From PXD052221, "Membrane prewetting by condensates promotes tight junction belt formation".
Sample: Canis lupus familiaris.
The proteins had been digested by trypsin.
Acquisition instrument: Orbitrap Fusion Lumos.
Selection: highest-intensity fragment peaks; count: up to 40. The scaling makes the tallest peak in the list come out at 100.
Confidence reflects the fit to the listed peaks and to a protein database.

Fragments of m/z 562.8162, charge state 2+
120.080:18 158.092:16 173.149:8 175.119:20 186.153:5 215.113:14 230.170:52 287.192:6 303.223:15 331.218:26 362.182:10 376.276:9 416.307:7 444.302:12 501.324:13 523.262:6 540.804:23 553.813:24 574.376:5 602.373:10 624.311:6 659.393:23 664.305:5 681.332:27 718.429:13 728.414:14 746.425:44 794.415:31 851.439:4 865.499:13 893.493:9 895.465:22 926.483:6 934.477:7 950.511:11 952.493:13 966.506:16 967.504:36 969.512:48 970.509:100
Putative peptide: [+229.1629]-TLGTGSFGR
Confidence: 99%
Could also be: nothing close
Modified residues: a TMT 6/10/11-plex tag on the N-terminus
Error: -0.9 ppm
Annotated peaks:
120.080 18 immonium F
158.092 16 y1-NH3
173.149 8 ?
175.119 20 y1
186.153 5 ?
215.113 14 y2-NH3
230.170 52 whole tag
287.192 6 ?
303.223 15 a1
331.218 26 b1
362.182 10 y3-NH3
376.276 9 ?
416.307 7 a2
444.302 12 b2
501.324 13 b3
523.262 6 y5
540.804 23 ?
553.813 24 p-H2O(2+)
574.376 5 a4
602.373 10 b4
624.311 6 y6
659.393 23 b5
664.305 5 y7-NH3
681.332 27 y7
718.429 13 a6
728.414 14 b6-H2O
746.425 44 b6
794.415 31 y8
851.439 4 ?
865.499 13 a7
893.493 9 b7
895.465 22 ?
926.483 6 ?
934.477 7 ?
950.511 11 b8
952.493 13 ?
966.506 16 ?
967.504 36 ?
969.512 48 ?
970.509 100 ?